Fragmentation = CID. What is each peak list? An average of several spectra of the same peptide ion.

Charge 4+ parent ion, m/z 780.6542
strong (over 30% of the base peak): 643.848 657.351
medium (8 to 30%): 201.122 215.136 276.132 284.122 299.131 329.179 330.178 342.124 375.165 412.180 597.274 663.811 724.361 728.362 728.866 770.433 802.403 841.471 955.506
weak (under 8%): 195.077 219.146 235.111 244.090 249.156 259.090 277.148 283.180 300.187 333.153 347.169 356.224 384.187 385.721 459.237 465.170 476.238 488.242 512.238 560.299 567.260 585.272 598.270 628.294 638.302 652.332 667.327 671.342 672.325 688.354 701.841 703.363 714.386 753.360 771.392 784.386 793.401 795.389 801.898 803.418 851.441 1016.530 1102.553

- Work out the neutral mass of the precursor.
  The neutral mass is 3118.588 Da, from (m/z − 1.00728) × 4.

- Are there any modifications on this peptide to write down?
  No modification to report.

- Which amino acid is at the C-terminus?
  It is lysine (K).

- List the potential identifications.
  VTVFQQPHYLQNFVQSTFNALPADQVK (prob. 99%)

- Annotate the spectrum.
  * 201.122 = b2
* 284.122 = int PAD
* 300.187 = b3
* 329.179 = y6 2+
* 333.153 = int FNA
* 356.224 = y3-H2O
* 385.721 = y7 2+
* 412.180 = int PADQ
* 560.299 = y5
* 657.351 = y6
* 671.342 = b11 2+
* 703.363 = b6
* 728.362 = b12 2+
* 728.866 = b12 2+ iso1
* 753.360 = int PHYLQN
* 770.433 = y7
* 801.898 = b13 2+
* 802.403 = b13 2+ iso1
* 841.471 = y8
* 851.441 = b14 2+
* 955.506 = y9

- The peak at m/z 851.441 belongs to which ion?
  At m/z 851.441 the ion is b14 2+, which denotes the first 14 residues (VTVFQQPHYLQNFV), charge 2+.